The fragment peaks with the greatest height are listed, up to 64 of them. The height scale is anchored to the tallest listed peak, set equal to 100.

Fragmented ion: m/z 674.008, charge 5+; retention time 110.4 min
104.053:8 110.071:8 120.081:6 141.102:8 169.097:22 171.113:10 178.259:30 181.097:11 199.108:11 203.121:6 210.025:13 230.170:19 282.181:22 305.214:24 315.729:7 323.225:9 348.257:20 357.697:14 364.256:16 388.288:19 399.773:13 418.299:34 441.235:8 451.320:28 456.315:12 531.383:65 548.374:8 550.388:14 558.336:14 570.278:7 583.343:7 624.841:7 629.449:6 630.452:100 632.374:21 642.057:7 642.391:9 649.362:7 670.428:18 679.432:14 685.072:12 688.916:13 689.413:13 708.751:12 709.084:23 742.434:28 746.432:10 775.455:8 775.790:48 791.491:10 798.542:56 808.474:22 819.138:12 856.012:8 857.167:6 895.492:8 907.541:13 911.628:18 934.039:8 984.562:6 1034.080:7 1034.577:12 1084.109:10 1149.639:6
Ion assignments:
mz,ion
451.320,y1
895.492,y5
632.374,y8++
688.916,y9++
746.432,y10++
642.057,y11+++
685.072,y12+++
708.751,y13+++
742.434,y14+++
775.455,y15+++
819.138,y16+++
418.299,b1
531.383,b2
630.452,b3
798.542,b5
911.628,b6
141.102,PA-CO internal
169.097,PA internal
282.181,PAL internal
104.053,M immonium
305.214,tag ion
642.391,y11+++ 13C
689.413,y9++ 13C
709.084,y13+++ 13C
What it could be:
* [TMTpro]-ILVPALMVTAEK[TMTpro]DIVLRPEMSK[TMTpro], 99%
Modified residues: a TMTpro tag on the N-terminus, a TMTpro tag on K12 and a TMTpro tag on K22; Chemical formula: C134[13C]21H268N30[15N]6O40S2; Share of listed intensity explained: 53%; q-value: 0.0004; Source protein: Bifunctional epoxide hydrolase 2 (Ephx2, P34914); Protein's organism: Mus musculus; Order not fixed by the main ion series: P4-A5, V15-R17, P18-S21

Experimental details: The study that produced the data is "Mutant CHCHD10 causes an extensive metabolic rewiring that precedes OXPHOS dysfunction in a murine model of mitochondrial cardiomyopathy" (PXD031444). Sample source (organism): Mus musculus. Experimental condition: material: heart. enzyme=trypsin. Fragmentation by HCD; spectra measured on Orbitrap Fusion Lumos.